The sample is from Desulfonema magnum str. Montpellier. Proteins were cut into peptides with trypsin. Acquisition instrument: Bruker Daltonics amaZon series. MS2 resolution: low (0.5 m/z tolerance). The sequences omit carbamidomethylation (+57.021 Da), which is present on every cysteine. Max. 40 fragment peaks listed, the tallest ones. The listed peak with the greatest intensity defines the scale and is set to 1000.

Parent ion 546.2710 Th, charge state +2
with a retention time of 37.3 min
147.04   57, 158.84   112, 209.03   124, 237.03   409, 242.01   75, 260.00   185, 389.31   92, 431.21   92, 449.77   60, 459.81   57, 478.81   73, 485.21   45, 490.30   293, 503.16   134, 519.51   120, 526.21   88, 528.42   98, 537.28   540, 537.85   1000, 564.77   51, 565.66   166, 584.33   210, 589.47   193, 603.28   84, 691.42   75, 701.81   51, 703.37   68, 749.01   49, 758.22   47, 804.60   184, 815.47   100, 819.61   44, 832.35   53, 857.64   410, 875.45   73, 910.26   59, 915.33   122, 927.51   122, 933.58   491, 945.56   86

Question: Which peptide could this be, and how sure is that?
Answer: SAENTVTEIK
Posterior probability: 0.99

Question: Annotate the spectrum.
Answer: 147.04 y1 | 260.00 a3 or y2 | 389.31 y3 | 485.21 b5-H2O | 490.30 y4 | 503.16 b5 or y9++ | 537.28 p-H2O++ | 584.33 b6-H2O | 589.47 y5 | 703.37 b7 | 804.60 y7 | 815.47 b8-NH3 | 832.35 b8 | 927.51 b9-H2O | 933.58 y8 | 945.56 b9

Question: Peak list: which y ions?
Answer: y1, y3, y4, y5, y7 and y8.

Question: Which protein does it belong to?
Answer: Reductase domain-containing protein (dnm_023000, A0A975GM36), residues 41 to 50.